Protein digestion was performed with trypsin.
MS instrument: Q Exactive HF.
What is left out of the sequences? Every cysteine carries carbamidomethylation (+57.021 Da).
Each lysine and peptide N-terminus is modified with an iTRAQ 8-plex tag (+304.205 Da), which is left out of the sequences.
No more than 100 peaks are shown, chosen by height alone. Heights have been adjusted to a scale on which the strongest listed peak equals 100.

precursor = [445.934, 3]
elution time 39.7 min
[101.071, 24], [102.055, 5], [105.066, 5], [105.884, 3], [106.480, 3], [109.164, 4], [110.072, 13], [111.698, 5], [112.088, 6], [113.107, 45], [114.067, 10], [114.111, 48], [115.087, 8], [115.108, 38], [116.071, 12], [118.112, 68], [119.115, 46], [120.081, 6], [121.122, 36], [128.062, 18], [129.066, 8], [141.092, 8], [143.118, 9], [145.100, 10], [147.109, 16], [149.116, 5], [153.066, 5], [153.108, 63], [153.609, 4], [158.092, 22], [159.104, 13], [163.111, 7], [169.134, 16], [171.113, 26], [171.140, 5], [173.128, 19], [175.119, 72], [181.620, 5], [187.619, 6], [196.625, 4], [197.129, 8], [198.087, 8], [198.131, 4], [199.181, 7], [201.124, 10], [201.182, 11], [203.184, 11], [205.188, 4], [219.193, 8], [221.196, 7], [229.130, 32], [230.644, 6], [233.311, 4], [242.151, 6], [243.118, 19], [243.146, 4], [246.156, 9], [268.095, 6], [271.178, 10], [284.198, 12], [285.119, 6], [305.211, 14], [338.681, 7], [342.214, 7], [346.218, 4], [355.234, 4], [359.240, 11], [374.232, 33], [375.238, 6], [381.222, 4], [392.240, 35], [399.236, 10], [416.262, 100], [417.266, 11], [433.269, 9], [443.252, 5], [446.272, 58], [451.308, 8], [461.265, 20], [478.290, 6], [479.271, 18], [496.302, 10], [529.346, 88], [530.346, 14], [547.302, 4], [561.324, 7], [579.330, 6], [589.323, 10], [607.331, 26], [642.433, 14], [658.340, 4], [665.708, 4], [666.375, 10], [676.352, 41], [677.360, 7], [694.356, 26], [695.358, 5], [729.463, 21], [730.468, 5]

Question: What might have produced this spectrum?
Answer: SSQSLLGLAR (99%)

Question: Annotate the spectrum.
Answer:
| m/z | ion |
|---|---|
| 175.119 | y1 |
| 246.156 | y2 |
| 359.240 | y3 |
| 416.262 | y4 |
| 529.346 | y5 |
| 642.433 | y6 |
| 729.463 | y7 |
| 392.240 | b1 |
| 479.271 | b2 |
| 607.331 | b3 |
| 694.356 | b4 |
| 158.092 | y1-NH3 |
| 229.130 | y2-NH3 |
| 342.214 | y3-NH3 |
| 399.236 | y4-NH3 |
| 461.265 | b2-H2O |
| 589.323 | b3-H2O |
| 676.352 | b4-H2O |
| 579.330 | a3 |
| 666.375 | a4 |
| 143.118 | LG-CO internal |
| 171.113 | LG internal |
| 173.128 | SL-CO internal |
| 201.124 | SL internal |
| 242.151 | GLA internal |
| 284.198 | LLG internal |
| 355.234 | LGLA internal |
| 101.071 | imm. Q |
| 112.088 | imm. R-NH3 |
| 305.211 | intact tag |
| 113.107 | reporter ion |
| 114.111 | reporter ion |
| 115.108 | reporter ion |
| 118.112 | reporter ion |
| 119.115 | reporter ion |
| 121.122 | reporter ion |
| 417.266 | y4 isotope |
| 530.346 | y5 isotope |
| 677.360 | b4-H2O isotope |
| 695.358 | b4 isotope |
| 730.468 | y7 isotope |

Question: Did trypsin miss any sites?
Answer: It has none.

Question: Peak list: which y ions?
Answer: y1, y2, y3, y4, y5, y6 and y7.

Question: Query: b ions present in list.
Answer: b1, b2, b3 and b4.

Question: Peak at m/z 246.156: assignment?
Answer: You are looking at y2 at m/z 246.156, which corresponds to the last 2 residues (AR), charge 1+.